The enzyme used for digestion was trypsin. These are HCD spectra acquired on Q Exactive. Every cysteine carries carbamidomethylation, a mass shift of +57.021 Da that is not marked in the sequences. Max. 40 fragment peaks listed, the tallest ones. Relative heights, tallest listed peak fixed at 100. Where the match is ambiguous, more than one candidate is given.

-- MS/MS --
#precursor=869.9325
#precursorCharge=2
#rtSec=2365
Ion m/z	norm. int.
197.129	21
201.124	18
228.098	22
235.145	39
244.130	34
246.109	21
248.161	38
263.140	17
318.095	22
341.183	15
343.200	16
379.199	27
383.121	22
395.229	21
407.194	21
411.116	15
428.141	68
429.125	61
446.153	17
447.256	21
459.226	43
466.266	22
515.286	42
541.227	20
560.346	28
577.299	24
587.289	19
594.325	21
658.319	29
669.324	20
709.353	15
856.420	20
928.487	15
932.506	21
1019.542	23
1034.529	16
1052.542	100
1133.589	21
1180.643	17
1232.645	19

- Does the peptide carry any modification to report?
  The answer is no.

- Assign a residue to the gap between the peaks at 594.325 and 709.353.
  Peak-to-peak difference 115.028; matches aspartate (D), residue mass 115.027.

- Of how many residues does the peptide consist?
  Peptide length = 15 residues.

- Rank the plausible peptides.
  QSDDLKPVFDQAFTK - highly likely, 90%

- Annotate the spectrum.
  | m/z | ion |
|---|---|
| 248.16 | y(2) |
| 395.23 | y(3) |
| 466.27 | y(4) |
| 594.33 | y(5) |
| 709.35 | y(6) |
| 856.42 | y(7) |
| 1052.54 | y(9) |
| 1180.64 | y(10) |
| 446.15 | b(4) |
| 577.30 | y(5)-NH3 |
| 1034.53 | y(9)-H2O |
| 428.14 | b(4)-H2O |
| 429.13 | b(4)-NH3 |
| 541.23 | b(5)-H2O |
| 669.32 | b(6)-H2O |
| 197.13 | internal PV |
| 318.10 | internal SDD |
| 459.23 | internal PVFD |
| 658.32 | internal PVFDQA |
Another precursor seems to contribute: VYSGVVNSGDTVLNSVK/2 at m/z 869.46, with b(2) 263.14, b(4) 407.19, y(4) 447.26, y(9) 932.51, y(10) 1019.54, y(11) 1133.59, y(12) 1232.65